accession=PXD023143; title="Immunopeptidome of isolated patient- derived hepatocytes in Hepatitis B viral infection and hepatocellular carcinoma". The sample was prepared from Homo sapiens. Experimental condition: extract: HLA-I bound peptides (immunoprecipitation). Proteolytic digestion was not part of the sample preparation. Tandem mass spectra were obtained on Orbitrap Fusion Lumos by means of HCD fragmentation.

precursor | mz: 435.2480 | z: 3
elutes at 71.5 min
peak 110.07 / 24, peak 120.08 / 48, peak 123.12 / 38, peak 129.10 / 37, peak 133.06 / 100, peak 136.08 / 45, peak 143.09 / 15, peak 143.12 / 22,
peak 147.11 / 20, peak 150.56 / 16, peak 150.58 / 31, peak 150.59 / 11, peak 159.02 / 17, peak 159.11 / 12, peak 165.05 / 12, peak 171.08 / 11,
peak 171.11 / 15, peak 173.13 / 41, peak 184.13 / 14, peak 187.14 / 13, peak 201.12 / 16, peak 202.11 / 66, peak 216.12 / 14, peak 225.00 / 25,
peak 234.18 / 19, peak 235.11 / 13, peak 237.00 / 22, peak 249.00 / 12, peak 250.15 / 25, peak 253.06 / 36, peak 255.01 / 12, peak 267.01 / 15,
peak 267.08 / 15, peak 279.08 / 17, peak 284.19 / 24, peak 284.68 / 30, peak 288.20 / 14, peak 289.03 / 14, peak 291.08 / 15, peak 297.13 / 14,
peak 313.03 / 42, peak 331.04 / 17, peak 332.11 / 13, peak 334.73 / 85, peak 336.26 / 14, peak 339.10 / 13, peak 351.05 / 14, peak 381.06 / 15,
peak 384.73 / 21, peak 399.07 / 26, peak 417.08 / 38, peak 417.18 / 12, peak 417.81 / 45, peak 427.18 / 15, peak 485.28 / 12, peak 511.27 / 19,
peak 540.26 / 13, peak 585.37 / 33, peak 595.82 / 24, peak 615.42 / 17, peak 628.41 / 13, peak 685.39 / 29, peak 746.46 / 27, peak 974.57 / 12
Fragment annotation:
147.11: y1 +K
187.14: y3++ +LL
615.42: y5 +NK
746.46: y6 +M
974.57: y8 +DL
595.82: y10++ +TD
129.10: y1-H2O
Candidate: LTDDLMNKLLK
Reliability: strong, 90%
Alternative assignments: none
Chemical formula: C57H102N14O18S; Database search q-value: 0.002; Protein match: FAST kinase domain-containing protein 5, mitochondrial (FASTKD5, Q7L8L6); Organism: Homo sapiens; Measured neutral mass: 1302.722 Da; Residues whose order the peaks leave open: T2-D3, D4-L5, N7-K8